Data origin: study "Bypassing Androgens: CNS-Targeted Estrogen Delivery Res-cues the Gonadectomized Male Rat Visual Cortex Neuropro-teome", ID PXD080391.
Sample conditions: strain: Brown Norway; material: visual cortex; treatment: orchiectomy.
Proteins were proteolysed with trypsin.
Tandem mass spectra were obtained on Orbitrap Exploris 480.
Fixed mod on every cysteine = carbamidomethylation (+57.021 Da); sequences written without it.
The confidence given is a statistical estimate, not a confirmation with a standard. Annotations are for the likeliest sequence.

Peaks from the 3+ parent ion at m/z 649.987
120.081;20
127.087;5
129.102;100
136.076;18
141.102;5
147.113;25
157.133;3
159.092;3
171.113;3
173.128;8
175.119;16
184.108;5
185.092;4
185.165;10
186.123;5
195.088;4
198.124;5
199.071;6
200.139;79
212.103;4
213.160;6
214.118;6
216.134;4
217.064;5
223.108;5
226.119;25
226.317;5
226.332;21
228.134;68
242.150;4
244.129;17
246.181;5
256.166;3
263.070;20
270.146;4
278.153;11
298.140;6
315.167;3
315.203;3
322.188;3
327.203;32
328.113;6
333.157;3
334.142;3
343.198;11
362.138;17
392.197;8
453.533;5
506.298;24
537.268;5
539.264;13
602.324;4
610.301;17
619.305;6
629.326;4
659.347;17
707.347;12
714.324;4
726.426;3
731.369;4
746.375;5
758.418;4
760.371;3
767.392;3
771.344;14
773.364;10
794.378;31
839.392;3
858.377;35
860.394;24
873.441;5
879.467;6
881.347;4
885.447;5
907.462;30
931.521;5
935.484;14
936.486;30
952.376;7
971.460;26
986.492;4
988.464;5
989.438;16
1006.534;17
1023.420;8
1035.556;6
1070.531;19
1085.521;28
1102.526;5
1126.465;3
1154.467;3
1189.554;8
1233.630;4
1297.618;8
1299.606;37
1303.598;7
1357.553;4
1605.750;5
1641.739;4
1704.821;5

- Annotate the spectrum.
  y1 = 147.113; y2 = 278.153; y3 = 392.197; y4 = 539.264; y5 = 610.301; y6 = 773.364; y7 = 860.394; y8 = 989.438; y9 = 1102.526; y10 = 1189.554; y11 = 1303.598; y14 = 1605.750; y15 = 1704.821; b2 = 244.129; b3 = 343.198; y1-H2O = 129.102; y12-H2O^2+ = 707.347; y14-H2O^2+ = 794.378; b2-H2O = 226.119; a2 = 216.134; a3 = 315.203; internal NSL = 315.167; internal AFN = 333.157; imm F = 120.081; imm Y = 136.076

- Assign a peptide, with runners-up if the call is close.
  DKVSSKNSLESYAFNMK
Confidence: confident, 99%
Alternatives: n/a

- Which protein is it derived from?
  Heat shock cognate 71 kDa protein (Hspa8, P63018), residues 534 to 550 (shared; other genes: 4).